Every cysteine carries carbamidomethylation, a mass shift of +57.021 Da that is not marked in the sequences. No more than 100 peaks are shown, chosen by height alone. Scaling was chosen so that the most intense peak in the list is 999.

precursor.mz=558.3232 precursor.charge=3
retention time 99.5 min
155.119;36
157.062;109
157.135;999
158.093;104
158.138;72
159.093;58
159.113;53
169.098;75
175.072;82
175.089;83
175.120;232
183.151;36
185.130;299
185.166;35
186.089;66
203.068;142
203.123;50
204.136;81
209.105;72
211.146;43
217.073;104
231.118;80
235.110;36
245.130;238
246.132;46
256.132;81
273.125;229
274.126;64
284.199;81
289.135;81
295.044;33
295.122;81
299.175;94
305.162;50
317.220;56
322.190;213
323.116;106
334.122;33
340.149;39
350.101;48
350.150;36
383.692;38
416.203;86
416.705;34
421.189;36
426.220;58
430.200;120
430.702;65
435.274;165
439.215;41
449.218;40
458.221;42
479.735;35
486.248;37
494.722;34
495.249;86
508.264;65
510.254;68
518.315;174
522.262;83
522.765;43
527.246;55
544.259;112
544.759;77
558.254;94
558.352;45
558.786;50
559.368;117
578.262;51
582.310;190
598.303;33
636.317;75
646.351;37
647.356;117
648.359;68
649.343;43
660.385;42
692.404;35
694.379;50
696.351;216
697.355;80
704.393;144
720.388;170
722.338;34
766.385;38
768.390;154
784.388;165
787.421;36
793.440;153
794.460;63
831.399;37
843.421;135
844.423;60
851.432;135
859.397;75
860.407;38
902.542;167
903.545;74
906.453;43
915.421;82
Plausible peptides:
  ALNALCKPLFVELGK | 99%
Mods: only the fixed ones; Molecular formula: C77H129N19O20S; Calculated monoisotopic mass: 1671.9382 Da; Precursor mass error: +5.7 ppm; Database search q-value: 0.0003; Measured neutral mass: 1671.948 Da; Order not fixed by the main ion series: A1-L2, A4-K7, P8-L9, F10-E12, G14-K15
Assigned peaks:
- a2, 157.135
- b2, 185.130
- y8, 902.542
- b3, 299.175
- y2, 204.136
- y8+i, 903.545
- a2+i, 158.138
- y3, 317.220
- y3^2, 159.113
- y6, 692.404

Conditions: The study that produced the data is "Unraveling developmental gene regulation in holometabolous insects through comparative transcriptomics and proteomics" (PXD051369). This one is from Bombyx mori. Recorded for this sample: material: whole animal; time: egg, freshly laid (white); stage: egg. Peptides were generated by digestion with trypsin. MS instrument: Orbitrap Exploris 480 | fragmentation: HCD.